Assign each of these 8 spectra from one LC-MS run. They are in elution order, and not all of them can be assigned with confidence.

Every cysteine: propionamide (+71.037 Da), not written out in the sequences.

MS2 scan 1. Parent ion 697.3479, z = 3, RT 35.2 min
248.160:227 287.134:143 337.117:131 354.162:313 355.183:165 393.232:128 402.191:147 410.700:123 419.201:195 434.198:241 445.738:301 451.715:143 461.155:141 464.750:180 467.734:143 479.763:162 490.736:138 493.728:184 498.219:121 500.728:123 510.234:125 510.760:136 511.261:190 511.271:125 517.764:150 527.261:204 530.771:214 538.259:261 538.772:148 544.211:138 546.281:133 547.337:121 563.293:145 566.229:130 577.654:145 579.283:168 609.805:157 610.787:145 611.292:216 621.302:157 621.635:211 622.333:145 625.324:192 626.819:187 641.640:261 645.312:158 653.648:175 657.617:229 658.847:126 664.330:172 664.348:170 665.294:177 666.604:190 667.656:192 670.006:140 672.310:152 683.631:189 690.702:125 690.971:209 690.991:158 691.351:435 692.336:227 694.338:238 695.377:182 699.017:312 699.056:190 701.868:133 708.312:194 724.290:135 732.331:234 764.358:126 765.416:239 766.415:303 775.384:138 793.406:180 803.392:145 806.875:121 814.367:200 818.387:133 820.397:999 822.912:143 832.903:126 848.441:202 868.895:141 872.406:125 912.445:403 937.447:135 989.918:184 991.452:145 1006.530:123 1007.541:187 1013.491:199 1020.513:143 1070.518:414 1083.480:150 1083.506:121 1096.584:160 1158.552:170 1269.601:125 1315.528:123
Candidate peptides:
* LPHSGEAQLSGTM(+15.99)AM(+15.99)TVVTK | 0.99
Modified residues: oxidation on M13 and oxidation on M15 | Explained intensity: 27% | Protein's organism: Homo sapiens | Measured neutral mass: 2089.022 Da | Order taken from the database: L1-E6, A14-M15, T16-V17, T19-K20
Peak identities:
* 248.160 = y2+
* 547.337 = y5+
* 765.416 = y7+
* 912.445 = y8+
* 1013.491 = y9+
* 1070.518 = y10+
* 579.283 = y11++
* 621.302 = b6+
* 692.336 = b7+
* 820.397 = b8+
* 410.700 = b8++
* 1020.513 = b10+
* 510.760 = b10++
* 872.406 = b17++
* 1006.530 = y10-CH4SO+
* 527.261 = y10-NH3++
* 626.819 = y12-H2O++
* 402.191 = b8-NH3++
* 814.367 = b16-NH3++
* 691.351 = p-H2O+++

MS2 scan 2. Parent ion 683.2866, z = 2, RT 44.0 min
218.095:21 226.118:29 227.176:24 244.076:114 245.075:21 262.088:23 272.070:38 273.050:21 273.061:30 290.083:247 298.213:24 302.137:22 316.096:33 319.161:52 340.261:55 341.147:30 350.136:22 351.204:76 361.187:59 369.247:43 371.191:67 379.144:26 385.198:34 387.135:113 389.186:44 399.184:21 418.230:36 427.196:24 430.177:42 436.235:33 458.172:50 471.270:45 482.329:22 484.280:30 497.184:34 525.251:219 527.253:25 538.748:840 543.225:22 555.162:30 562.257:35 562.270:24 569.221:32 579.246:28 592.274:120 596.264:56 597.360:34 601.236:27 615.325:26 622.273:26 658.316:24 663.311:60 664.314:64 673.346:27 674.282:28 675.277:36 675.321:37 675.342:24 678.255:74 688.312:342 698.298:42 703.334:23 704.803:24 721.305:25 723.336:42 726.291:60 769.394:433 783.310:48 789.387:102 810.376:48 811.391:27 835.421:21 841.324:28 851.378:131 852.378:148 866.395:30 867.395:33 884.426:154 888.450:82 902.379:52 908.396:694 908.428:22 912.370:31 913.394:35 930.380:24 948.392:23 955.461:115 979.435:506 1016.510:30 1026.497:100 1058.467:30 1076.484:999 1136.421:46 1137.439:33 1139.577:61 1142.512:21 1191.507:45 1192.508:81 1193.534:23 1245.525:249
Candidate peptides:
* CDPAGYYCGFK | 0.99
Modified residues: only the fixed ones | Explained intensity: 56% | Protein's organism: Homo sapiens | Measured neutral mass: 1364.559 Da | Order taken from the database: G9-K11
Peak identities:
* 351.204 = y3+
* 525.251 = y4+
* 688.312 = y5+
* 851.378 = y6+
* 908.396 = y7+
* 979.435 = y8+
* 1076.484 = y9+
* 538.748 = y9++
* 1191.507 = y10+
* 596.264 = y10++
* 290.083 = b2+
* 387.135 = b3+
* 458.172 = b4+
* 678.255 = b6+
* 841.324 = b7+
* 272.070 = b2-H2O+
* 497.184 = b5-H2O+
* 262.088 = a2+
* 430.177 = a4+
* 674.282 = p-H2O++
* 226.118 = internal PAG
* 341.147 = internal DPAG
* 379.144 = internal CGF
* 389.186 = internal PAGY
* 726.291 = internal PAGYYC

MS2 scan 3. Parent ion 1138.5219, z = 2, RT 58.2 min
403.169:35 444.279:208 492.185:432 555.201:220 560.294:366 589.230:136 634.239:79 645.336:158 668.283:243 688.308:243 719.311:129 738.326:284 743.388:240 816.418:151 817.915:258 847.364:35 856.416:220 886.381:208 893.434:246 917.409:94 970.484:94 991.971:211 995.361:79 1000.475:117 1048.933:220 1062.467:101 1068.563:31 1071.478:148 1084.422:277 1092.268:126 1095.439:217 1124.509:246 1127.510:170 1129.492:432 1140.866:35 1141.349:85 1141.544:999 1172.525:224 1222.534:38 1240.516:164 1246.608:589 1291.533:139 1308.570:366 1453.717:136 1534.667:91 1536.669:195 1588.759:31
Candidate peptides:
* SAMDSPVPASM(+15.99)FAPEPSSPGAAR | 0.90
Modified residues: oxidation on M11 | Explained intensity: 15% | Protein's organism: Homo sapiens | Measured neutral mass: 2275.029 Da | Order taken from the database: S1-S5, P8-A13, P14-E15, S17-R23
Peak identities:
* 645.336 = y7+
* 1588.759 = y16+
* 492.185 = b5+
* 589.230 = b6+
* 688.308 = b7+
* 1308.570 = b13+
* 1534.667 = b15+

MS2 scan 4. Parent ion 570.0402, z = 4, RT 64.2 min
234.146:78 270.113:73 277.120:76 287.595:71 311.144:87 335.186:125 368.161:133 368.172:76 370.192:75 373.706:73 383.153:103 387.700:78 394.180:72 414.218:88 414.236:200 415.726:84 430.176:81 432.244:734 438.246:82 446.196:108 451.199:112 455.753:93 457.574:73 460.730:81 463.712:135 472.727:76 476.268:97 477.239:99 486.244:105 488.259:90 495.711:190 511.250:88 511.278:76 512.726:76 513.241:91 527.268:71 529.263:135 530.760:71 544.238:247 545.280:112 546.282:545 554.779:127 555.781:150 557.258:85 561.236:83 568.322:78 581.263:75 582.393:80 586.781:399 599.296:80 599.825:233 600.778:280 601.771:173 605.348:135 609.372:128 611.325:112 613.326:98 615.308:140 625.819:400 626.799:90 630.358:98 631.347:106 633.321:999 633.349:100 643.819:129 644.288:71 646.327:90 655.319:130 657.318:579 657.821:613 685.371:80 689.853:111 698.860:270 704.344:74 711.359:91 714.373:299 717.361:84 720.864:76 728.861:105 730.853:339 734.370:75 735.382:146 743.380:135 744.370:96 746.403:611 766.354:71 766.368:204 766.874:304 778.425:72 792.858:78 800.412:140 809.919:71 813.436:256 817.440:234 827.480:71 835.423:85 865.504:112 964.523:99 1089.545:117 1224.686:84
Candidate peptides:
* DM(+15.99)ASFHERPIIFALSNPTSK | 0.99
Modified residues: oxidation on M2 | Explained intensity: 44% | Protein's organism: Homo sapiens | Measured neutral mass: 2276.132 Da | Order taken from the database: D1-R8, P17-T18, S19-K20
Peak identities:
* 234.146 = y2+
* 432.244 = y4+
* 546.282 = y5+
* 633.321 = y6+
* 746.403 = y7+
* 373.706 = y7++
* 817.440 = y8+
* 495.711 = b8++
* 544.238 = b9++
* 600.778 = b10++
* 657.318 = b11++
* 730.853 = b12++
* 766.368 = b13++
* 511.250 = b13+++
* 414.236 = y4-H2O+
* 529.263 = y5-NH3+
* 615.308 = y6-H2O+
* 800.412 = y8-NH3+
* 778.425 = y14-NH3++
* 657.821 = b11++ isotope
* 766.874 = b13++ isotope

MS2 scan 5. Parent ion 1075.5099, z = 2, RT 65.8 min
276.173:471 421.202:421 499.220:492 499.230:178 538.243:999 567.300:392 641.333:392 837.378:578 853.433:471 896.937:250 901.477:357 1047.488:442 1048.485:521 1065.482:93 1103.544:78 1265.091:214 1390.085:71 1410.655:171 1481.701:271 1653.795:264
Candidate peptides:
* AGPDSAGIALYSHEDVCVFK | 0.90
Modified residues: only the fixed ones | Explained intensity: 43% | Protein's organism: Homo sapiens | Measured neutral mass: 2149.005 Da | Order taken from the database: A1-A6, G7-I8, Y11-S12, H13-V16, C17-K20
Peak identities:
* 567.300 = y4+
* 1047.488 = y8+
* 1410.655 = y11+
* 1481.701 = y12+
* 499.220 = b6+
* 853.433 = b10+
* 1103.544 = b12+
* 896.937 = y16-NH3++
* 1048.485 = y8+ isotope

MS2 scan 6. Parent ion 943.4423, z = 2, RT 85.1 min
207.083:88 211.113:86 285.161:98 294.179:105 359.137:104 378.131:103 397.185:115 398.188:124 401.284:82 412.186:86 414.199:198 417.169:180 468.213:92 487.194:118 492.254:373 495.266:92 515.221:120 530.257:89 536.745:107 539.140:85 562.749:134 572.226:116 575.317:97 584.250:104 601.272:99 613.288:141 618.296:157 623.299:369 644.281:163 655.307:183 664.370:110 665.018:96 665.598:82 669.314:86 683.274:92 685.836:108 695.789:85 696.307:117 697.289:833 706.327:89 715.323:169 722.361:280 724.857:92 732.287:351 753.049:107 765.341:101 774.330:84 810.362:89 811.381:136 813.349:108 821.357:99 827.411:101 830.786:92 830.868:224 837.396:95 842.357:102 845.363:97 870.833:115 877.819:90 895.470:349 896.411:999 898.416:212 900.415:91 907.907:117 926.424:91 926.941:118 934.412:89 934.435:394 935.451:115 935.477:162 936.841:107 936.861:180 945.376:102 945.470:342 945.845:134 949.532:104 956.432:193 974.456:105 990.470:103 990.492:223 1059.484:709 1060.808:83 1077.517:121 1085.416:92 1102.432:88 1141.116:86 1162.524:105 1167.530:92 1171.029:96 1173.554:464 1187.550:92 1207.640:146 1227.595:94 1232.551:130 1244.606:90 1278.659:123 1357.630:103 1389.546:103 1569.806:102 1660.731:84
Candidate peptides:
* QVWDNALYCVMGPYR | 0.90
Modified residues: only the fixed ones | Explained intensity: 32% | Protein's organism: Homo sapiens | Measured neutral mass: 1884.870 Da | Order taken from the database: Q1-D4, N5-L7, G12-R15
Peak identities:
* 492.254 = y4+
* 623.299 = y5+
* 722.361 = y6+
* 896.411 = y7+
* 1059.484 = y8+
* 1357.630 = y11+
* 827.411 = b7+
* 990.470 = b8+
* 821.357 = y13-NH3++
* 397.185 = b3-NH3+
* 696.307 = b6-H2O+
* 697.289 = b6-NH3+
* 934.435 = p-H2O++
* 414.199 = internal DNAL
* 487.194 = internal WDNA

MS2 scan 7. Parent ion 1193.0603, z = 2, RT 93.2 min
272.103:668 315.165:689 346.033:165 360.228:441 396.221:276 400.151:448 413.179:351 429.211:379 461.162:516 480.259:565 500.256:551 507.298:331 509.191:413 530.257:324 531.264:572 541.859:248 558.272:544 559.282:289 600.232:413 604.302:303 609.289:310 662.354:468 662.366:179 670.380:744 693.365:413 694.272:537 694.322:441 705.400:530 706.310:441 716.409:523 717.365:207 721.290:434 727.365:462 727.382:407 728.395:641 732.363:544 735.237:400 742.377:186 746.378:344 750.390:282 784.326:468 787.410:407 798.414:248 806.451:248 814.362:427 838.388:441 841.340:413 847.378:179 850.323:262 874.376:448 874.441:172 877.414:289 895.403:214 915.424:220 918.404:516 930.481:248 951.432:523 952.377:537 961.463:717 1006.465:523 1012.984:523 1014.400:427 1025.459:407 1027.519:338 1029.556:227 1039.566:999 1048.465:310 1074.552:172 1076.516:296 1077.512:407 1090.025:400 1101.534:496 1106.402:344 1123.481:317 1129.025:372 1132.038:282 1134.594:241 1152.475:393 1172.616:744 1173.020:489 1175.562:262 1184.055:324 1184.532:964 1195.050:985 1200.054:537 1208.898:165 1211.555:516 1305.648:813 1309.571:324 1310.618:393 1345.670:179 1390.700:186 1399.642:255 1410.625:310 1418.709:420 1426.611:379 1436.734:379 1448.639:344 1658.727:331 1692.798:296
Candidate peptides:
* QSSNLYCTLEVDSFGYFVNK | 0.90
Modified residues: only the fixed ones | Explained intensity: 15% | Protein's organism: Homo sapiens | Measured neutral mass: 2384.106 Da | Order taken from the database: S2-L5, C7-E10, G15-Y16, V18-K20
Peak identities:
* 360.228 = y3+
* 507.298 = y4+
* 727.382 = y6+
* 874.441 = y7+
* 961.463 = y8+
* 1076.516 = y9+
* 1175.562 = y10+
* 1692.798 = y14+
* 1129.025 = y19++
* 530.257 = b5+
* 1658.727 = b14+
* 838.388 = y14-NH3++
* 400.151 = b4-NH3+
* 1184.055 = p-H2O++
* 1184.532 = p-NH3++

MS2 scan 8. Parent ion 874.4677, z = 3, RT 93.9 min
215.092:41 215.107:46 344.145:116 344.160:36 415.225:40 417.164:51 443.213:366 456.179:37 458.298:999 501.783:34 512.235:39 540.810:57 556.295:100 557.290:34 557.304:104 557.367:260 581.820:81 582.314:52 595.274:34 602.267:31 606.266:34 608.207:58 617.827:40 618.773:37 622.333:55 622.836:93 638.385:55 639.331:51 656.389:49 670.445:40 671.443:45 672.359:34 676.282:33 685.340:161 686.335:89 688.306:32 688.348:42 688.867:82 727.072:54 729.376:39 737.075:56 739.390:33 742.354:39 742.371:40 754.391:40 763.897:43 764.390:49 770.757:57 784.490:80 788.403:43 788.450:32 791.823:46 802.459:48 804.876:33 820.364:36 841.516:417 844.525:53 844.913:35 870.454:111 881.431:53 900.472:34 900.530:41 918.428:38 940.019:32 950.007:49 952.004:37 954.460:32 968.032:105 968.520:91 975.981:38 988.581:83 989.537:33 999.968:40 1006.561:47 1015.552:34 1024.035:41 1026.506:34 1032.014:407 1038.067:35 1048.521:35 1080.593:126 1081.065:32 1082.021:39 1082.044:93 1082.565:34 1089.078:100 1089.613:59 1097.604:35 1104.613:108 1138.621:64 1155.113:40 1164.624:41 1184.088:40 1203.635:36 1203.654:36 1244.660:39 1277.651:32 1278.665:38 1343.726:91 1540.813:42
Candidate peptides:
* AVVWTDVFQVVVMLSGFWVVLAR | 0.60
Measured neutral mass: 2620.381 Da
Peak identities:
* 458.298 = y4+
* 557.367 = y5+
* 788.450 = y14++
* 557.304 = b5+
* 1244.660 = b11+
* 1343.726 = b12+
Another precursor seems to contribute: DVEVLEGKPIYVDCFGNLVPLTK (3+), giving b3+ 344.145, b4+ 443.213, b5+ 556.295, y6+ 670.445, b7+ 742.354, y7+ 784.490, b8+ 870.454, y9+ 988.581, y11+ 1277.651

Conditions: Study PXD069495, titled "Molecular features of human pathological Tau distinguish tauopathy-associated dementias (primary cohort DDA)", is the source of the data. The analysed material came from Homo sapiens. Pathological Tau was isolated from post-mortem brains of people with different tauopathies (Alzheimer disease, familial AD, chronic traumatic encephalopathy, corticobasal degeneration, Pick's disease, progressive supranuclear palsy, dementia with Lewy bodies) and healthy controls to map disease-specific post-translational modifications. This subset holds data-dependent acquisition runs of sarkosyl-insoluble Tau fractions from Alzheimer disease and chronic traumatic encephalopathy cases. Conditions of this sample: material: cerebral cortex; clinical group: chronic traumatic encephalopathy; extract: sarkosyl-insoluble fraction. enzyme=trypsin. These spectra were measured on timsTOF Pro.